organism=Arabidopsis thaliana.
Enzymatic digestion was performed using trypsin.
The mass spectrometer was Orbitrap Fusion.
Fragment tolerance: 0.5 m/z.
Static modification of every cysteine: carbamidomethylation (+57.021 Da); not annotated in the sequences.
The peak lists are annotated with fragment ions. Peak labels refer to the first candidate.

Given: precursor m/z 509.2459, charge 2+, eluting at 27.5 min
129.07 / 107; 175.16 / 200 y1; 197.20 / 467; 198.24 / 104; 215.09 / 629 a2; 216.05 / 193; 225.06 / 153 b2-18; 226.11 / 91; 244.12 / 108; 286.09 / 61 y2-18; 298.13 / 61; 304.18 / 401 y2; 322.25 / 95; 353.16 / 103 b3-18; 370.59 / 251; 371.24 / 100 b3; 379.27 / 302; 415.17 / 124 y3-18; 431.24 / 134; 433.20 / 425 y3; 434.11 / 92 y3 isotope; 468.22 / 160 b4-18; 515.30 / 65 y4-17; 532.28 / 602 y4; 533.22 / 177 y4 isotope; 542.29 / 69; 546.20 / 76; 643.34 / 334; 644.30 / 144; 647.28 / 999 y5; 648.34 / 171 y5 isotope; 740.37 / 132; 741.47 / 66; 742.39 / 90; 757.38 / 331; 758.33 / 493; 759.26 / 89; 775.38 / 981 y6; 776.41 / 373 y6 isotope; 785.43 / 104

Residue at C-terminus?
Arginine, written R.

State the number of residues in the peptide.
Peptide length = 8 residues.

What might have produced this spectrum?
- EIQDVEER (prob. 99%)

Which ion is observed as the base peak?
That peak, m/z 647.28, is y5: the last 5 residues (DVEER), charge 1+.